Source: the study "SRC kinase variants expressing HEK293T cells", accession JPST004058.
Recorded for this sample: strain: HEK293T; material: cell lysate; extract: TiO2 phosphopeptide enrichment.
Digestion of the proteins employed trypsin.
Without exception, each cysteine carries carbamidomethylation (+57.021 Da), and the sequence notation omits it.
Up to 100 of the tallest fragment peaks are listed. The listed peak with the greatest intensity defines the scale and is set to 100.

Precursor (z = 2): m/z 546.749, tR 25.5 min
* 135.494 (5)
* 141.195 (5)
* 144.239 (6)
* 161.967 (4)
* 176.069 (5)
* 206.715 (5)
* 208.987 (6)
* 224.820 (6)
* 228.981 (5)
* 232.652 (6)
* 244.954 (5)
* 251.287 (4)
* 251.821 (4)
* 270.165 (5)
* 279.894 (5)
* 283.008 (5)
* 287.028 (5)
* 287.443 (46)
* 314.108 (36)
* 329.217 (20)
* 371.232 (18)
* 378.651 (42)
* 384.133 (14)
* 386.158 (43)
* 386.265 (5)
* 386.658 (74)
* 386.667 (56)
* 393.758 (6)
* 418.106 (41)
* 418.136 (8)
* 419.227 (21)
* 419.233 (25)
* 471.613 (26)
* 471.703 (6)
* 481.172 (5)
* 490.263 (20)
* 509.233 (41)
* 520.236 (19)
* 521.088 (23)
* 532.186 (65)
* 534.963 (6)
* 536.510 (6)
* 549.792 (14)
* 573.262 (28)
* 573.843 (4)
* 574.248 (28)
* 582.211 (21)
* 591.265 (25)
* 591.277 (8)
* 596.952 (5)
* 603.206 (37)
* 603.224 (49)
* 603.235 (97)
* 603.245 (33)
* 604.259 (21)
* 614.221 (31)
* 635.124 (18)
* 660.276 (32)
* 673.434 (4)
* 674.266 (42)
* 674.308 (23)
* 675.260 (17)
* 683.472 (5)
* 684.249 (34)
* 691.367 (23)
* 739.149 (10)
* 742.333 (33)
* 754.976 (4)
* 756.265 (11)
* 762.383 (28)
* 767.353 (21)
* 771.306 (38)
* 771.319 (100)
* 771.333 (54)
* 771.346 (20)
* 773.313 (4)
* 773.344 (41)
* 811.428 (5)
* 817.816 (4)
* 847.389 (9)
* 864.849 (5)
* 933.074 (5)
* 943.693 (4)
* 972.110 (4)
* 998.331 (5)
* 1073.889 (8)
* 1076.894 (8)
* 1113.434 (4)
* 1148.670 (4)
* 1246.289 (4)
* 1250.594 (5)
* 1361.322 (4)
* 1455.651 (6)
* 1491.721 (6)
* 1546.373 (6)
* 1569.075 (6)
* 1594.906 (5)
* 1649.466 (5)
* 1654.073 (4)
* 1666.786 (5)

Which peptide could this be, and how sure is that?
- [-17.0265]-QPIPAAY[+79.9663]NR	secure, 99%

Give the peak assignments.
y6 771.319, y3 532.186, y4 603.224, y6²⁺ 386.158, y5 674.266, b4 419.227, b5 490.263

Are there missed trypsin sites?
Count: 0.

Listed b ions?
b4 and b5.

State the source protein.
Parafibromin (CDC73, Q6P1J9), residues 284 to 292.

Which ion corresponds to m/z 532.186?
The signal at m/z 532.186 corresponds to y3, namely the last 3 residues (YNR), charge 1+.